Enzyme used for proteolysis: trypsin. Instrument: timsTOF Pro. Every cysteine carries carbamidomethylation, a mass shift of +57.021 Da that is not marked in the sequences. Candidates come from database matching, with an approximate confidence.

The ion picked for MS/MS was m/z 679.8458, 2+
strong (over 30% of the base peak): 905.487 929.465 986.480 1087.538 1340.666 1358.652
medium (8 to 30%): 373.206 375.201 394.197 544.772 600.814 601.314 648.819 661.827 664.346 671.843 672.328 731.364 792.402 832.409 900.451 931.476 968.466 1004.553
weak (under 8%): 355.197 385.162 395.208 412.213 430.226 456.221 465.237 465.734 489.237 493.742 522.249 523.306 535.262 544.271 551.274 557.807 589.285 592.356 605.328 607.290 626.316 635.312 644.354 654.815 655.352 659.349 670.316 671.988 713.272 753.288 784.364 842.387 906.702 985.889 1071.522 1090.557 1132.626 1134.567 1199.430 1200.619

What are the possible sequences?
1) ASLTGPTELNAER (prob. 99%)

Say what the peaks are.
355.197 [b4-H2O+], 373.206 [b4+], 375.201 [y3+], 412.213 [b5-H2O+], 430.226 [b5+], 465.237 [y8++], 489.237 [y4+], 493.742 [y9++], 535.262 [y10-H2O++], 544.271 [y10++], 600.814 [y11++], 601.314 [y11++ isotope], 626.316 [int PTELNA], 731.364 [y6+], 832.409 [y7+], 929.465 [y8+], 968.466 [y9-H2O+], 986.480 [y9+], 1087.538 [y10+], 1200.619 [y11+]

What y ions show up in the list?
y3, y4, y6, y7, y8, y9, y10 and y11.

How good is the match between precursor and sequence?
The calculated value is m/z 679.8492, and the resulting error is -4.9 ppm.